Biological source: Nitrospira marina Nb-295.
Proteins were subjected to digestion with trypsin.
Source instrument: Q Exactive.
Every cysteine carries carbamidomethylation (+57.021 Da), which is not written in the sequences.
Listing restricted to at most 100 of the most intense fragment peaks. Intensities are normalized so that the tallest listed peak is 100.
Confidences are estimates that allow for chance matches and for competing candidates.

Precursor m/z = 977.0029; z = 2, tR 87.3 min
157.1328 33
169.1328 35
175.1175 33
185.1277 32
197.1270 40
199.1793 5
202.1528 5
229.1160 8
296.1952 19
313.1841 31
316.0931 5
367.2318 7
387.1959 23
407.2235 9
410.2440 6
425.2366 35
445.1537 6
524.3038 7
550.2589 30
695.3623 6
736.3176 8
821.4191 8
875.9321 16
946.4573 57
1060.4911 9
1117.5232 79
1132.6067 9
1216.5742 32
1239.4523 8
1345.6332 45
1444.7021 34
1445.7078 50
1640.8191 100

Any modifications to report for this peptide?
The answer is no.

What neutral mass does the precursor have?
The value is 1951.991 Da, the product of (m/z − 1.00728) and 2.

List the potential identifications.
#1 ALQPVVEVGNPLGEYPDR - 0.99

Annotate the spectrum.
* 175.1175 = y(1) +R
* 387.1959 = y(3) +PD
* 550.2589 = y(4) +Y
* 736.3176 = y(6) +GE
* 946.4573 = y(8) +PL
* 1060.4911 = y(9) +N
* 1117.5232 = y(10) +G
* 1216.5742 = y(11) +V
* 1345.6332 = y(12) +E
* 1444.7021 = y(13) +V
* 1640.8191 = y(15) +PV
* 185.1277 = b(2) +AL
* 313.1841 = b(3) +Q
* 410.2440 = b(4) +P
* 875.9321 = y(16)-H2O++
* 157.1328 = a(2)
* 169.1328 = int PV-CO
* 197.1270 = int PV
* 229.1160 = int VE
* 296.1952 = int PVV
* 425.2366 = int PVVE
* 524.3038 = int PVVEV
* 1445.7078 = y(13) isotope

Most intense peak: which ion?
The ion y(15) gives the peak at m/z 1640.8191; it corresponds to the last 15 residues (PVVEVGNPLGEYPDR), charge 1+.

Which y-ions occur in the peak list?
y1, y3, y4, y6, y8, y9, y10, y11, y12, y13 and y15.

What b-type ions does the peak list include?
b2, b3 and b4.